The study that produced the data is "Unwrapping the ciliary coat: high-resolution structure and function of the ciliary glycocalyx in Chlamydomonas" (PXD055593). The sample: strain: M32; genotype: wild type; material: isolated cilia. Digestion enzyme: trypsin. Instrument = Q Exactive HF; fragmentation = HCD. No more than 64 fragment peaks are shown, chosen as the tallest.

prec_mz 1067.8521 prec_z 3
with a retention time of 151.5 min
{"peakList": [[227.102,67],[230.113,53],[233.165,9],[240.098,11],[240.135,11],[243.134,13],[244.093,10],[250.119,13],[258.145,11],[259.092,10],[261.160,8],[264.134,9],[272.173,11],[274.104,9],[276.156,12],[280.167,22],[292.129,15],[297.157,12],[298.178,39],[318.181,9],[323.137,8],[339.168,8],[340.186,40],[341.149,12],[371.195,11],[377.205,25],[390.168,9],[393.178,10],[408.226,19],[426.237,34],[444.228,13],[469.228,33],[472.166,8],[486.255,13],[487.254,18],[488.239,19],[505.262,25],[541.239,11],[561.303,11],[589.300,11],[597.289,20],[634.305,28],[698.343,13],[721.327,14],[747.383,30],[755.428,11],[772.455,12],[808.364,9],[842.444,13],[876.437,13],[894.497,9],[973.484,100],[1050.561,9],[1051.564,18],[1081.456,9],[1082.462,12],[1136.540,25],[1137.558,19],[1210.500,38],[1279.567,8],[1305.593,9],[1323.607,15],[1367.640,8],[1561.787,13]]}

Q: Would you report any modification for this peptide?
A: Modifications to report: none.

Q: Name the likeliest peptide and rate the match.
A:
- KWENYSSGEELFGLPVTQYPELEQTEK: 99%

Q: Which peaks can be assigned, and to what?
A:
ion	m/z
y2	276.156
y3	377.205
y4	505.262
y5	634.305
y6	747.383
y7	876.437
y8	973.484
y8++	487.254
y9	1136.540
y13	1561.787
b3	444.228
b5	721.327
b6	808.364
b9	1081.456
b9++	541.239
b10	1210.500
b11	1323.607
y2-H2O	258.145
y4-NH3	488.239
b11-H2O	1305.593
internal SGE	274.104
internal PVT-H2O	280.167
internal PVT	298.178
internal LFG	318.181
internal PEL	340.186
internal LEQ	371.195
internal YPE	390.168
internal TQY	393.178
internal PVTQ	426.237
internal PELE	469.228
internal PVTQY	589.300
internal PELEQ	597.289
b9 M+1	1082.462

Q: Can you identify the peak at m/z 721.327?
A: The peak at m/z 721.327 belongs to b5, i.e. the first 5 residues (KWENY), charge 1+.

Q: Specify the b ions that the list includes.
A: b3, b5, b6, b9, b10 and b11.

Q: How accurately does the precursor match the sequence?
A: That is an error of +4.8 ppm, since the calculated m/z is 1067.8469.